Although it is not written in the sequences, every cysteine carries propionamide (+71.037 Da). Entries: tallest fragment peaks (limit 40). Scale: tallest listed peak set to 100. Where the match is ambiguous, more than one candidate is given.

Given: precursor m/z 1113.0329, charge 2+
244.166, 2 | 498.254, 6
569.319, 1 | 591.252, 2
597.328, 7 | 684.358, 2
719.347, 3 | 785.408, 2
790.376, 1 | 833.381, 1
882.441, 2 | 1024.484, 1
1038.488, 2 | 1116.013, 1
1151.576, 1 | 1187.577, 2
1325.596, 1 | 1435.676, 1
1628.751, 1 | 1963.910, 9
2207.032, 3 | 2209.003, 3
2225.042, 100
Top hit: TPAEVVSTCDITFACVSDPK (90%)
Elemental formula: C95H153N23O34S2
Calculated monoisotopic mass: 2224.0392 Da
Precursor mass error: +5.4 ppm
Intensity explained: 90%
Bonds covered: 9 of 19
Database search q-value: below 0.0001
Neutral mass: 2224.051 Da
Order not fixed by the main ion series: T1-V5, C9-D10, T12-F13, C15-D18, P19-K20
Ions assigned: 2225.042 [precursor] | 1963.910 [b18-H2O] | 597.328 [b6] | 498.254 [b5] | 719.347 [y6] | 785.408 [b8] | 684.358 [b7] | 1038.488 [y9] | 1187.577 [b11] | 244.166 [y2] | 1151.576 [y10] | 1435.676 [b13] | 790.376 [y7] | 1628.751 [y14]

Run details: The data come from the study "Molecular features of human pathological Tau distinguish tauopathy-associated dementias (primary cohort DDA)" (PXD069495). organism=Homo sapiens. Sample conditions: material: cerebral cortex; clinical group: chronic traumatic encephalopathy; extract: sarkosyl-insoluble fraction. Peptides were produced with trypsin as the protease. What were the spectra measured on? timsTOF Pro.